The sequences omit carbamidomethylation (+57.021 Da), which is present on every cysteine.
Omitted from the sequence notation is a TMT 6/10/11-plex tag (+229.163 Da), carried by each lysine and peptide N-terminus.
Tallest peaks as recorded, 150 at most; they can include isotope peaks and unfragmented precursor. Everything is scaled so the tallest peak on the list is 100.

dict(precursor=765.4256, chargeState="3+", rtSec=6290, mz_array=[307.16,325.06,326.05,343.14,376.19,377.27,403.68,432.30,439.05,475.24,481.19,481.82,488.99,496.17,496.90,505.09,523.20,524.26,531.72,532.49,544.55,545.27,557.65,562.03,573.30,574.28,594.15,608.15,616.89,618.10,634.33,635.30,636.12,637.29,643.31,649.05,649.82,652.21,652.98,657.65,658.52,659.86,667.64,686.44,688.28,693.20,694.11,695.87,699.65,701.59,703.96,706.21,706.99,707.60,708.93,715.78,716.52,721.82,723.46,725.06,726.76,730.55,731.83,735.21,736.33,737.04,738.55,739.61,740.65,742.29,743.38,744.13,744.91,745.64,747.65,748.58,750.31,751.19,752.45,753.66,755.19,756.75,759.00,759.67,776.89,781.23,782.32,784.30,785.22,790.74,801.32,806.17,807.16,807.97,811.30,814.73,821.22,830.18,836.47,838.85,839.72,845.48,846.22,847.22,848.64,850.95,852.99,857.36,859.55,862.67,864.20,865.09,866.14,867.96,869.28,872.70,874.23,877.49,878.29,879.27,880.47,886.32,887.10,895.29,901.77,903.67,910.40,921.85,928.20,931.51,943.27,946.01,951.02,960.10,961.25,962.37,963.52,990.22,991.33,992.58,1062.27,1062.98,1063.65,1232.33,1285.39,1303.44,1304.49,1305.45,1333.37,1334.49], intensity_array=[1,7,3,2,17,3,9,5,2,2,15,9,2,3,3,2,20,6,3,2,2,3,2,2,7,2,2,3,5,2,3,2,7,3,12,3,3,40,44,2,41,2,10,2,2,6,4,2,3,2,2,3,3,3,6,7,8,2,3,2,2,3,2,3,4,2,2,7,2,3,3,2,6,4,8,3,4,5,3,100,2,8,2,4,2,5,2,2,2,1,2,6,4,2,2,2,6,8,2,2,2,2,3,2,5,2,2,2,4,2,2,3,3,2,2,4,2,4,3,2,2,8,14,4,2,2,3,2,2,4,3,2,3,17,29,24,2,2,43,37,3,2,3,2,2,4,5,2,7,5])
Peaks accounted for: 376.19: y1 +K | 523.20: y2 +F | 961.25: y6 | 481.19: y6^2+ | 652.21: y10^2+ | 716.52: y11^2+ +Q | 693.20: b4 | 403.68: b5^2+ +L | 991.33: b7 +GQ | 667.64: b11^2+ | 830.18: b14^2+ +PLD | 886.32: b15^2+ +L | 960.10: b16^2+ +F | 643.31: y10-H2O^2+ | 658.52: b11-H2O^2+ | 524.26: y2 M+1
Sequences that fit: {"FANMLGQPGSTPLDLFK": "99%"}
Modifications: only the fixed ones; Elemental formula: C100[13C]8H170N22[15N]2O28S; Error: +0.2 ppm; Backbone bonds with an ion: 8 of 16; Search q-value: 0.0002; Source protein: Pre-mRNA-processing factor 40 homolog B (Prpf40b, Q80W14); Order not fixed by the main ion series: F1-M4, P8-T11, P12-D14

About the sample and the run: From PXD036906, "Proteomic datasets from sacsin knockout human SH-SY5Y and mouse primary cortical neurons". Source organism: Mus musculus. The proteins were cleaved with trypsin. The spectra were recorded with CID fragmentation. Fragment m/z values are accurate only to about 0.5.